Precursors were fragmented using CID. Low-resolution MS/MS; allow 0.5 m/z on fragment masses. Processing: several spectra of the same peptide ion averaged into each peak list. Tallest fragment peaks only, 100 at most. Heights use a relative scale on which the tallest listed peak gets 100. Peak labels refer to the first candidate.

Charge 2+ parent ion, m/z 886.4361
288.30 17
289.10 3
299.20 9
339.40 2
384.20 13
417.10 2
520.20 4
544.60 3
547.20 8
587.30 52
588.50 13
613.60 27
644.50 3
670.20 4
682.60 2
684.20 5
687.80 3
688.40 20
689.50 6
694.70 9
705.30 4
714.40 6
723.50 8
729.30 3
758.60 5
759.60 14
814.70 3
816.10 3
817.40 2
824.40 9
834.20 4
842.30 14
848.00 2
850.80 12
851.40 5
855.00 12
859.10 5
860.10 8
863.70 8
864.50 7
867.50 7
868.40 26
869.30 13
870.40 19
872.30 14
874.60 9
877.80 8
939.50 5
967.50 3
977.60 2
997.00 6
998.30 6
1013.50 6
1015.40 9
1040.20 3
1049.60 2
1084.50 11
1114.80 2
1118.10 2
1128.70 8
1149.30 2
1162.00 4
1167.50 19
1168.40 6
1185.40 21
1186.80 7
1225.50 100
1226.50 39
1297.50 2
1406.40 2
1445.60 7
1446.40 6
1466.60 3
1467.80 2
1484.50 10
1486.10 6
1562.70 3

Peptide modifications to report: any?
No, nothing to report.

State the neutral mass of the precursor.
Taking the proton mass 1.00728 off the m/z and then multiplying by 2 gives 1770.858 Da.

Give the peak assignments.
288.30 y2 +LR; 587.30 y5 +PSD; 688.40 y6 +T; 759.60 y7 +A; 1015.40 y9 +QQ; 1128.70 y10 +L; 1225.50 y11 +P; 613.60 y11++; 694.70 y12++ +Y; 1445.60 y13 +G; 723.50 y13++; 384.20 b3 +YYG; 547.20 b4 +Y; 1013.50 b8; 1084.50 b9 +A; 1185.40 b10 +T; 1484.50 b13 +PSD; 870.40 y8-NH3; 867.50 b7-H2O; 868.40 b7-NH3; 1167.50 b10-H2O; 1466.60 b13-H2O; 299.20 a2; 729.30 a6; 689.50 y6 iso1; 869.30 b7-NH3 iso1; 1226.50 y11 iso1; 1446.40 y13 iso1

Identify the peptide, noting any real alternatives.
YYGYPLQQATPSDLR, secure

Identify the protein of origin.
Lid2 complex component snt2 (snt2, Q10077), residues 697 to 711.

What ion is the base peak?
The ion observed at m/z 1225.50 is y11. It represents the last 11 residues (PLQQATPSDLR), charge 1+.